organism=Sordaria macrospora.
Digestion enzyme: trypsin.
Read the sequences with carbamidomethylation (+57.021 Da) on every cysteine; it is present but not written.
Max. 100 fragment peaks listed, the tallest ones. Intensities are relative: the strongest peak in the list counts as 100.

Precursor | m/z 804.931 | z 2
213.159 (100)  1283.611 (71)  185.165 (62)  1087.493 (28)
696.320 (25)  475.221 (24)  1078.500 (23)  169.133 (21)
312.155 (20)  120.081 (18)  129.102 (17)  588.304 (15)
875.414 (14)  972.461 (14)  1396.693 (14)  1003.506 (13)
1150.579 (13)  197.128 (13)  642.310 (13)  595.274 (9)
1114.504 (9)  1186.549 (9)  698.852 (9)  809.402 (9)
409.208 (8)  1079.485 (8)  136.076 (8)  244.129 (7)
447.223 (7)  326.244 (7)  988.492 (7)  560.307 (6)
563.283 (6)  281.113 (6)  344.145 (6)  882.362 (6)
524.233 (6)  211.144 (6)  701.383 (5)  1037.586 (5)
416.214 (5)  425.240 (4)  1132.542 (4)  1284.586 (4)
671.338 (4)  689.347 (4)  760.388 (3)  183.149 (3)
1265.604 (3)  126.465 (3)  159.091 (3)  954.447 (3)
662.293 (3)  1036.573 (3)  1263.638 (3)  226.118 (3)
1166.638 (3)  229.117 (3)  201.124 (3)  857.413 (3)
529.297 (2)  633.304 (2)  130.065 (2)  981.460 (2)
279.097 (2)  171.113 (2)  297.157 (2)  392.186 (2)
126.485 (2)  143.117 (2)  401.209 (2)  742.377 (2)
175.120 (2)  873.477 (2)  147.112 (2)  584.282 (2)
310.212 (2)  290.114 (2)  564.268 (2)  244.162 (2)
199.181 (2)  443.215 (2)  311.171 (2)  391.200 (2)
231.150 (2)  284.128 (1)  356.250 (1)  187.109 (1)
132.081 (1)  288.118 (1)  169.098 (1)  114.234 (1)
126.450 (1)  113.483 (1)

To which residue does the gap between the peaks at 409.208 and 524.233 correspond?
The match is aspartate (D): gap 115.025, residue mass 115.027.

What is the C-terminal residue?
Residue: aspartate (D).

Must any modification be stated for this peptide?
The answer is no.

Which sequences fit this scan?
IVLPVDYITADKFD (99%)

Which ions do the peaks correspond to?
y2 (281.113) | y3 (409.208) | y4 (524.233) | y5 (595.274) | y6 (696.320) | y7 (809.402) | y8 (972.461) | y9 (1087.493) | y10 (1186.549) | y11 (1283.611) | y11(2+) (642.310) | y12 (1396.693) | y12(2+) (698.852) | b2 (213.159) | b3 (326.244) | y3-H2O (391.200) | y3-NH3 (392.186) | y8-H2O (954.447) | y11-H2O (1265.604) | y11-H2O(2+) (633.304) | a2 (185.165) | int PV-CO (169.133) | int LP-CO (183.149) | int PV (197.128) | int LP (211.144) | int DK (244.129) | int DY (279.097) | int TAD (288.118) | int VLP (310.212) | int PVD (312.155) | int TADK (416.214) | int LPVD (425.240) | int PVDY (475.221) | int PVDYI (588.304) | int PVDYIT (689.347) | imm. F (120.081) | imm. Y (136.076)

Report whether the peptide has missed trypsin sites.
1, C-terminal to K12.